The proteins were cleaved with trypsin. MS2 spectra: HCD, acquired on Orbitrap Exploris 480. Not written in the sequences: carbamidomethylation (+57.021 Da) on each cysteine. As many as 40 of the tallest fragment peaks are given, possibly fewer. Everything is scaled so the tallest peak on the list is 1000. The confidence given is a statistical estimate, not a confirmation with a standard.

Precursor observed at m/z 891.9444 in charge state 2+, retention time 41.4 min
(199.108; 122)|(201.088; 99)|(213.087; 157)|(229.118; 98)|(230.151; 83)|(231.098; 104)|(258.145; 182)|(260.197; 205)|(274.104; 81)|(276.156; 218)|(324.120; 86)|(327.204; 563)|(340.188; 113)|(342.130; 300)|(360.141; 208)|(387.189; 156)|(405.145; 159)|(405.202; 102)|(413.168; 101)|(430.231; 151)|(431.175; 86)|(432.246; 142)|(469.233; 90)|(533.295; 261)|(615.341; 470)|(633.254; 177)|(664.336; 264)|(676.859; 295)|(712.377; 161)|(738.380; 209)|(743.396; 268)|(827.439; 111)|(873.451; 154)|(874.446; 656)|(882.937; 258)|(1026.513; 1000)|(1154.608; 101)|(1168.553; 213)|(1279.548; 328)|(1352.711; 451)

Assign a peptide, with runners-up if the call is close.
ETEAPTKPADGAPLEEK
Posterior probability: 99%

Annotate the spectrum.
276.156 [y2+]; 405.202 [y3+]; 615.341 [y5+]; 743.396 [y7+]; 1026.513 [y10+]; 1154.608 [y11+]; 1352.711 [y13+]; 676.859 [y13++]; 712.377 [y14++]; 231.098 [b2+]; 360.141 [b3+]; 431.175 [b4+]; 1168.553 [b12+]; 258.145 [y2-H2O+]; 387.189 [y3-H2O+]; 213.087 [b2-H2O+]; 342.130 [b3-H2O+]; 413.168 [b4-H2O+]; 882.937 [precursor-H2O++]; 199.108 [internal PT]; 201.088 [internal EA]; 230.151 [internal TK]; 327.204 [internal PTK]; 340.188 [internal PLE]; 469.233 [internal PLEE]

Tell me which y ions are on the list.
y2, y3, y5, y7, y10, y11, y13 and y14.